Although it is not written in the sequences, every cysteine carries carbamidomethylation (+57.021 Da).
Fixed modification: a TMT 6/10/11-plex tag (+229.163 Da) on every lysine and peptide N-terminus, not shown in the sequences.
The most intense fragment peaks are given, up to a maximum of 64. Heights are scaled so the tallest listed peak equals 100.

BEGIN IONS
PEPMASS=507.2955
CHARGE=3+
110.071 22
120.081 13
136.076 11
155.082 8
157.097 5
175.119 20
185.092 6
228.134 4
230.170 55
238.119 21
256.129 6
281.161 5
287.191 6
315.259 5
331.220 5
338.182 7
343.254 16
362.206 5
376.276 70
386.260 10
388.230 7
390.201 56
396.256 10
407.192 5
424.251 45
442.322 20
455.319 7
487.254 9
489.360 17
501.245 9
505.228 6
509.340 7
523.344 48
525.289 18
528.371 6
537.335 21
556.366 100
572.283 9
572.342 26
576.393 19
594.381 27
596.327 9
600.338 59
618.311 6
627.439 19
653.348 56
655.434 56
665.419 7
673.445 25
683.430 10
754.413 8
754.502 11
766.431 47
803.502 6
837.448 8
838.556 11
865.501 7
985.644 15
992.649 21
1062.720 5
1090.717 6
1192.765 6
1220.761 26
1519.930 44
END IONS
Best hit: CPLPGTAAFK - 0.99
Protein match: Latent-transforming growth factor beta-binding protein 1 (LTBP1, Q14766); Taxon: Homo sapiens; Residues the ladder does not order: P4-G5
Fragment ions: 120.081: imm F; 230.170: tag ion; 238.119: internal-PGT-H2O; 256.129: internal-PGT; 362.206: a1; 376.276: y1; 390.201: b1; 487.254: b2; 523.344: y2; 572.342: a3; 594.381: y3; 600.338: b3; 665.419: y4; 754.413: b5; 837.448: b6-H2O

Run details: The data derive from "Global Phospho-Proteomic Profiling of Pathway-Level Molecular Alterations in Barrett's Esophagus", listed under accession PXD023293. The sample was sourced from Homo sapiens. Experimental condition: material: esophageal biopsy; multiplexed: Barrett's esophagus, paired adjacent normal and non-Barrett's control biopsies. Peptides were produced with trypsin as the protease. Instrument of acquisition: Q Exactive HF-X. The software merged each recognised isotope cluster into one peak at charge 1.